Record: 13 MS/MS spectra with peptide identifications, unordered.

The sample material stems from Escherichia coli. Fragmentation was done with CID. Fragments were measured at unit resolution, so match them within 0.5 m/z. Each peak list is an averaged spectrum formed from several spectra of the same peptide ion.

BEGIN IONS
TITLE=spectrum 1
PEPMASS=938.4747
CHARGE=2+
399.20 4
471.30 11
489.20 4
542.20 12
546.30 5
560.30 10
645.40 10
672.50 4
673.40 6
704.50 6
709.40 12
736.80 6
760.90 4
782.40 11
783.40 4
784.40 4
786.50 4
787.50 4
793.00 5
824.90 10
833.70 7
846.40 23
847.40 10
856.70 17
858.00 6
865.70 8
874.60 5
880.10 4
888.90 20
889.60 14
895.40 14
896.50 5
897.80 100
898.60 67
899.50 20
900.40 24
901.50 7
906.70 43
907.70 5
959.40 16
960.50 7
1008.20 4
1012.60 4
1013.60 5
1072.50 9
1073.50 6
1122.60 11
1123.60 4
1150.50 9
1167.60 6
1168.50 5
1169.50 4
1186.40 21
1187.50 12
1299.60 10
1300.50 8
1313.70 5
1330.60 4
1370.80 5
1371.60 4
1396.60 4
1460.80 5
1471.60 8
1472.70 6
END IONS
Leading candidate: QYITALNIIHYM[Oxidation]HDK
Probability: 99%
Protein: Formate acetyltransferase 1 (pflB, P09373)
Ions assigned: 399.20 y3, 546.30 y4, 709.40 y5, 846.40 y6, 959.40 y7, 1072.50 y8, 1186.40 y9, 1299.60 y10, 1370.80 y11, 1471.60 y12, 793.00 y13++, 874.60 y14++, 1167.60 b10, 1330.60 b11, 471.30 y7-H2O++, 489.20 b4-NH3, 560.30 b5-NH3, 673.40 b6-NH3, 786.50 b7-H2O, 900.40 b8-NH3, 1012.60 b9-H2O, 1013.60 b9-NH3, 1150.50 b10-NH3, 1313.70 b11-NH3, 1460.80 b12-NH3, 847.40 y6 M+1, 901.50 b8-NH3 M+1, 960.50 y7 M+1, 1073.50 y8 M+1, 1187.50 y9 M+1, 1300.50 y10 M+1, 1472.70 y12 M+1

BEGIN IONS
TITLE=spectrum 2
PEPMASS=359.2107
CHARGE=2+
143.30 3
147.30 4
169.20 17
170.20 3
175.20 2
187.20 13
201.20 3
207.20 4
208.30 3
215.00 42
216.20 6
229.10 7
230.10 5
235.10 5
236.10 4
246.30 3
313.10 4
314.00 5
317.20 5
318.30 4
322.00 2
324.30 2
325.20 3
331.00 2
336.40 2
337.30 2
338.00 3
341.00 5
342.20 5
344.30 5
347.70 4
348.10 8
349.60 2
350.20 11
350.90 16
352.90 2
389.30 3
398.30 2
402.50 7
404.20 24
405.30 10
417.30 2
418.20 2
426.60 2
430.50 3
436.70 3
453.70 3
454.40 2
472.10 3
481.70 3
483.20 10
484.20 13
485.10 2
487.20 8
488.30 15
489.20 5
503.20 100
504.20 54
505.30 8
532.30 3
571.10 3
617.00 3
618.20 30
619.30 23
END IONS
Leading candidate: VDVSAVK
Probability: 99%
Protein: Putative gluconeogenesis factor (ybhK, P75767)
Ions assigned: 317.20 y3, 404.20 y4, 503.20 y5, 618.20 y6, 215.00 b2, 314.00 b3, 472.10 b5, 229.10 y2-NH3, 350.20 precursor-H2O++

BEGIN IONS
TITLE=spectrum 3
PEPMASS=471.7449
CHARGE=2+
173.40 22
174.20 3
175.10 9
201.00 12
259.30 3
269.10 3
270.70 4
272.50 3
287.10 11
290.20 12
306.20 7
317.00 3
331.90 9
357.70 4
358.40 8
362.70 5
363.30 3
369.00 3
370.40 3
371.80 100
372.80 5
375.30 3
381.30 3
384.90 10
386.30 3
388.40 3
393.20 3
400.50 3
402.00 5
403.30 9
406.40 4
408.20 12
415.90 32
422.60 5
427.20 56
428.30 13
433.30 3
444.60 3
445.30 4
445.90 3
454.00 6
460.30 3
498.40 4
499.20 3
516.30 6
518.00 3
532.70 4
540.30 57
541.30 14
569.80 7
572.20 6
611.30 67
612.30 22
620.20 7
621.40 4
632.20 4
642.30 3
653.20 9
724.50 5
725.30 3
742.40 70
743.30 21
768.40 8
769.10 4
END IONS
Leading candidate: SLMALHDR
Probability: 99%
Ions assigned: 175.10 y1, 290.20 y2, 427.20 y3, 540.30 y4, 611.30 y5, 742.40 y6, 371.80 y6++, 201.00 b2, 403.30 b4, 516.30 b5, 653.20 b6, 768.40 b7, 384.90 b7++, 428.30 y3 M+1, 541.30 y4 M+1, 612.30 y5 M+1, 743.30 y6 M+1

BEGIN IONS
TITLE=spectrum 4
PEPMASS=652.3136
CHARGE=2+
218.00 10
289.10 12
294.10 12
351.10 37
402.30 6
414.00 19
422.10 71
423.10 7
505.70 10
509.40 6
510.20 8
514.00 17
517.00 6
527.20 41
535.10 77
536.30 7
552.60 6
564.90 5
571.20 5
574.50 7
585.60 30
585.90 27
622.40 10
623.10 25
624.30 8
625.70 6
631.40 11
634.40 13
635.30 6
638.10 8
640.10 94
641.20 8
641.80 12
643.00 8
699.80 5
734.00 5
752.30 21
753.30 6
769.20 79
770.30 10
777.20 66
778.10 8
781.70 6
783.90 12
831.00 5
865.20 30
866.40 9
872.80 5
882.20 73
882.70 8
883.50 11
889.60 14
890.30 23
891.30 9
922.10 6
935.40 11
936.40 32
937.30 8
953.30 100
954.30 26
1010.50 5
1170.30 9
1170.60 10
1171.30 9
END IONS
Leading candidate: NIGEILELAGC[Carbamidomethyl]D
Probability: 99%
Protein: Transaldolase B (talB, P0A870)
Ions assigned: 294.10 y2, 351.10 y3, 422.10 y4, 535.10 y5, 777.20 y7, 890.30 y8, 414.00 b4, 527.20 b5, 640.10 b6, 769.20 b7, 882.20 b8, 953.30 b9, 1010.50 b10, 1170.60 b11, 517.00 y5-H2O, 510.20 b5-NH3, 623.10 b6-NH3, 752.30 b7-NH3, 865.20 b8-NH3, 935.40 b9-H2O, 936.40 b9-NH3, 423.10 y4 M+1, 641.20 b6 M+1, 753.30 b7-NH3 M+1, 770.30 b7 M+1, 778.10 y7 M+1, 891.30 y8 M+1, 937.30 b9-NH3 M+1, 954.30 b9 M+1

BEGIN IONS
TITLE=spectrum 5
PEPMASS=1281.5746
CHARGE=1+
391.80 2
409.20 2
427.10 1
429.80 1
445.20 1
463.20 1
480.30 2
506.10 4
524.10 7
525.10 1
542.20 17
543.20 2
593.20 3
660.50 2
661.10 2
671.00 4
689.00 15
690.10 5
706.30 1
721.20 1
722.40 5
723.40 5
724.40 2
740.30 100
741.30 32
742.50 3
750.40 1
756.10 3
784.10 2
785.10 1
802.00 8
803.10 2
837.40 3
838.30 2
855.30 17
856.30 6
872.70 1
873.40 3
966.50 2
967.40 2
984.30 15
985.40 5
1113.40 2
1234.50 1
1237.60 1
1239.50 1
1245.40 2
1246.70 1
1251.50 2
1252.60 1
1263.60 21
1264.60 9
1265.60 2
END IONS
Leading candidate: Q[Gln->pyro-Glu]GEEDFLAFSR
Probability: 99%
Protein: Nucleoid-associated protein YejK (yejK, P33920)
Ions assigned: 593.20 y5, 740.30 y6, 984.30 y8, 542.20 b5, 689.00 b6, 802.00 b7, 524.10 b5-H2O, 855.30 y7 or b8-H2O, 1263.60 precursor-H2O, 525.10 b5-H2O M+1, 543.20 b5 M+1, 690.10 b6 M+1, 741.30 y6 M+1, 803.10 b7 M+1, 985.40 y8 M+1

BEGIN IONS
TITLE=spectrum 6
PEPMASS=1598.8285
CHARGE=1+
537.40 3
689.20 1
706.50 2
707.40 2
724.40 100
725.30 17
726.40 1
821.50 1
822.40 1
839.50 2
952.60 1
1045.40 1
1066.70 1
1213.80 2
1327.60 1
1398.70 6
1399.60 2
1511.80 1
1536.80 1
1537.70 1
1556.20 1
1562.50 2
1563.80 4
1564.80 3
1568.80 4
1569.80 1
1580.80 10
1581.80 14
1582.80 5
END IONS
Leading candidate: SLGQFNLDGINPAPR
Probability: 99%
Protein: Chaperone protein DnaK (dnaK, P0A6Y8)
Ions assigned: 724.40 y7, 839.50 y8, 1398.70 y13, 1580.80 precursor-H2O, 1581.80 precursor-NH3, 725.30 y7 M+1, 1399.60 y13 M+1

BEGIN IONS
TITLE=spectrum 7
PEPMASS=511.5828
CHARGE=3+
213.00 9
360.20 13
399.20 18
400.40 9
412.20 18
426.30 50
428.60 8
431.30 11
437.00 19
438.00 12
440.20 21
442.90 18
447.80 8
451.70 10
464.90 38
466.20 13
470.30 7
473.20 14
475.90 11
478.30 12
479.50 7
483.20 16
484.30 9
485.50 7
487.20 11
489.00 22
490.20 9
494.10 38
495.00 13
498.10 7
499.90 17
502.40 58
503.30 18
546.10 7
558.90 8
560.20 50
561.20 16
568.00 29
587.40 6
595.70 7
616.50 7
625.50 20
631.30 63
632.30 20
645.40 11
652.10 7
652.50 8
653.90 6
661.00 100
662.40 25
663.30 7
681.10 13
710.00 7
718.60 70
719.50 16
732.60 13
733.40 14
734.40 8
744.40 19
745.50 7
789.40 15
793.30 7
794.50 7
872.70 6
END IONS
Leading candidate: PDADFDKLAAEQGR
Probability: 99%
Protein: Energy-dependent translational throttle protein EttA (ettA, P0A9W3)
Ions assigned: 360.20 y3, 560.20 y5, 631.30 y6, 744.40 y7, 437.00 y8++, 494.10 y9++, 568.00 y10++, 625.50 y11++, 661.00 y12++, 718.60 y13++, 213.00 b2, 399.20 b4, 546.10 b5, 789.40 b7, 451.70 b8++, 487.20 b9++, 587.40 b11++, 442.90 b8-H2O++, 561.20 y5 M+1, 632.30 y6 M+1, 745.50 y7 M+1

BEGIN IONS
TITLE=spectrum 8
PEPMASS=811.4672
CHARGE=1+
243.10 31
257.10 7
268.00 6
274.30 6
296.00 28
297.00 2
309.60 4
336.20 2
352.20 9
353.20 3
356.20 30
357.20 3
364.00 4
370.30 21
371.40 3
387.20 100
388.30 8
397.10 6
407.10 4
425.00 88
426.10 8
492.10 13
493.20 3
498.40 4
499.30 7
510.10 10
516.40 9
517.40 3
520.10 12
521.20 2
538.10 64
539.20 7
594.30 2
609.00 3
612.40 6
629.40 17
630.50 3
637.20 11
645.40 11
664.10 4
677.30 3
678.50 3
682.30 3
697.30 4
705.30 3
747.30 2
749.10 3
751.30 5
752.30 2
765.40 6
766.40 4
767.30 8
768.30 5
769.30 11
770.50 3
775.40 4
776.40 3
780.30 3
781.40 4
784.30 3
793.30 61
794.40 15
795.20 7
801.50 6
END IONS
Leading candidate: Q[Gln->pyro-Glu]ALELVR
Probability: 99%
Protein: NADP-dependent malic enzyme (maeB, P76558)
Ions assigned: 387.20 y3, 629.40 y5, 296.00 b3, 425.00 b4, 538.10 b5, 637.20 b6, 520.10 b5-H2O, 510.10 a5, 793.30 precursor-H2O, 388.30 y3 M+1, 426.10 b4 M+1, 521.20 b5-H2O M+1, 539.20 b5 M+1, 630.50 y5 M+1

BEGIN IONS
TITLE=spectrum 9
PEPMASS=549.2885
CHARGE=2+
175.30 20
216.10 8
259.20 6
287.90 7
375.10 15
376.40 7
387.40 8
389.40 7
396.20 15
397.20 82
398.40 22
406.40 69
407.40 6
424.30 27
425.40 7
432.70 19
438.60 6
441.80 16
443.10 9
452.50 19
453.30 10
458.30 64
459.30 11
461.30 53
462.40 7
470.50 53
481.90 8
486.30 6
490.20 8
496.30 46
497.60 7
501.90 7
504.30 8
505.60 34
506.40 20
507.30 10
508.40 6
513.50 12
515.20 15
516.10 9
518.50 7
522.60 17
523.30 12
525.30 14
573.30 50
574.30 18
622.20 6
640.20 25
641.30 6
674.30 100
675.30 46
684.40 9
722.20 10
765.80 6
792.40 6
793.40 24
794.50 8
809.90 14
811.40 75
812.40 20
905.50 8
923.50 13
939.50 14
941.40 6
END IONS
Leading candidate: SAGAHTDAVLR
Probability: 99%
Protein: Uncharacterized protein YpfG (ypfG, P76559)
Ions assigned: 458.30 y4, 573.30 y5, 674.30 y6, 811.40 y7, 406.40 y7++, 441.80 y8++, 939.50 y9, 470.50 y9++, 505.60 y10++, 216.10 b3, 424.30 b5, 525.30 b6, 640.20 b7, 923.50 b10, 793.40 y7-H2O, 622.20 b7-H2O, 792.40 b9-H2O, 905.50 b10-H2O, 259.20 a4, 396.20 a5, 425.40 b5 M+1, 459.30 y4 M+1, 574.30 y5 M+1, 641.30 b7 M+1, 675.30 y6 M+1, 794.50 y7-H2O M+1, 812.40 y7 M+1

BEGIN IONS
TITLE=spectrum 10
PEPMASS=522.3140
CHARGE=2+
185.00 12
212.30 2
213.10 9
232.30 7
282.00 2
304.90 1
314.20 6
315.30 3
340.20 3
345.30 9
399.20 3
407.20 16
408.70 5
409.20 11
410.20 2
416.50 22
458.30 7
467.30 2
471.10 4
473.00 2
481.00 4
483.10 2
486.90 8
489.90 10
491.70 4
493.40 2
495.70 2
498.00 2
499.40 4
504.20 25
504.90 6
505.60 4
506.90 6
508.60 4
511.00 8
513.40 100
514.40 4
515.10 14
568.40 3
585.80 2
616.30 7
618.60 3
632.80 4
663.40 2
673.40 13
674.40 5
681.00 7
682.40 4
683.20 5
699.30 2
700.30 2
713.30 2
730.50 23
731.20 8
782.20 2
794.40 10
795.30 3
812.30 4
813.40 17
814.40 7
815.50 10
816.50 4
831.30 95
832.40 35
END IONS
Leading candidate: VITGGTGLIGR
Probability: 99%
Protein: Epimerase family protein YfcH (yfcH, P77775)
Ions assigned: 232.30 y2, 345.30 y3, 458.30 y4, 515.10 y5, 616.30 y6, 673.40 y7, 730.50 y8, 831.30 y9, 416.50 y9++, 213.10 b2, 314.20 b3, 699.30 b8, 813.40 y9-H2O, 568.40 b7-H2O, 794.40 b9-H2O, 185.00 a2, 513.40 precursor-H2O++, 674.40 y7 M+1, 795.30 b9-H2O M+1, 832.40 y9 M+1

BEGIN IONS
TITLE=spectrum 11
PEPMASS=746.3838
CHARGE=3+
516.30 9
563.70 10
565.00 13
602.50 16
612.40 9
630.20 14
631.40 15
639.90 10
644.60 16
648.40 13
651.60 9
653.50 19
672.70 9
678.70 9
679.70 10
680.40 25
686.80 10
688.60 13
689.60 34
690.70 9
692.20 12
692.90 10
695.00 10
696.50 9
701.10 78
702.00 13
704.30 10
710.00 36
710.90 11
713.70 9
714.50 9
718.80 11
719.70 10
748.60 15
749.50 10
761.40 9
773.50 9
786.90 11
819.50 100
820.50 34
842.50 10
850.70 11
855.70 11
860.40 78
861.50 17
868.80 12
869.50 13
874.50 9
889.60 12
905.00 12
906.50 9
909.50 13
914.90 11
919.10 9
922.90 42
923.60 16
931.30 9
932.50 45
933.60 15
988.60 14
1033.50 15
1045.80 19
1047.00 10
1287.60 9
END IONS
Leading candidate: SGEQVM[Oxidation]LVTNETLAPLYLDK
Probability: 99%
Protein: 3-dehydroquinate synthase (aroB, P07639)
Ions assigned: 748.60 y6, 819.50 y7, 932.50 y8, 1033.50 y9, 689.60 y12++, 648.40 b6, 761.40 b7, 860.40 b8, 653.50 b12++, 710.00 b13++, 850.70 b16++, 988.60 b18++, 701.10 b13-H2O++, 922.90 b17-H2O++, 820.50 y7 M+1, 861.50 b8 M+1, 933.60 y8 M+1

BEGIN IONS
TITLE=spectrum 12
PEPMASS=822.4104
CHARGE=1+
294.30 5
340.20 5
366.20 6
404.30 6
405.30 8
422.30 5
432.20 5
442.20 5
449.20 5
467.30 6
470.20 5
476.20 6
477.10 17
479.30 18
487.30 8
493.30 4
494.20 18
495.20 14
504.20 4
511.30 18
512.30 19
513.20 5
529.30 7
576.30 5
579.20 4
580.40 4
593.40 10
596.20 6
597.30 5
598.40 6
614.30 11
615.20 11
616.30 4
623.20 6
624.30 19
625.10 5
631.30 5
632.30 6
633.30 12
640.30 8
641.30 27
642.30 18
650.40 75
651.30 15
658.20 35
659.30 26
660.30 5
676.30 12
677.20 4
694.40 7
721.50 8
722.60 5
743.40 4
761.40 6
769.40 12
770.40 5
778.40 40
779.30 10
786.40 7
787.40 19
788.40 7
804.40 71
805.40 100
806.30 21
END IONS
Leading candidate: TAGNGQFK
Probability: 99%
Protein: Glutamine-binding periplasmic protein (glnH, P0AEQ3)
Ions assigned: 479.30 y4, 593.40 y5, 650.40 y6, 721.50 y7, 676.30 b7, 511.30 b6-H2O, 658.20 b7-H2O, 804.40 precursor-H2O, 805.40 precursor-NH3, 651.30 y6 M+1, 677.20 b7 M+1, 722.60 y7 M+1

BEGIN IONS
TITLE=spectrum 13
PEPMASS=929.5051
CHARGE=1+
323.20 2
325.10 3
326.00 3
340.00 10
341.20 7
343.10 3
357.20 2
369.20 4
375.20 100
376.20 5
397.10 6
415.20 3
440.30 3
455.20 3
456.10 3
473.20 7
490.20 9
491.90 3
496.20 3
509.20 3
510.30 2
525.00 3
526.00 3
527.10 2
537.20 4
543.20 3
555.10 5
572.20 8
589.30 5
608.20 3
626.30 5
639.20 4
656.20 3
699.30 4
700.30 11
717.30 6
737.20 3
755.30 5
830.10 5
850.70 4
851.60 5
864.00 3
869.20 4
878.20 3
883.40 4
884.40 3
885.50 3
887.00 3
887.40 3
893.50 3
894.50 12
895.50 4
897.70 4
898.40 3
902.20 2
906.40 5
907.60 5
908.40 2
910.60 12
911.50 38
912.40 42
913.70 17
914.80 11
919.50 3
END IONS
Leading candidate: VLQVDAER
Probability: 99%
Protein: Small ribosomal subunit protein bS1 (rpsA, P0AG67)
Ions assigned: 375.20 y3, 490.20 y4, 572.20 y5-NH3, 700.30 y6-NH3, 911.50 precursor-H2O, 912.40 precursor-NH3, 376.20 y3 M+1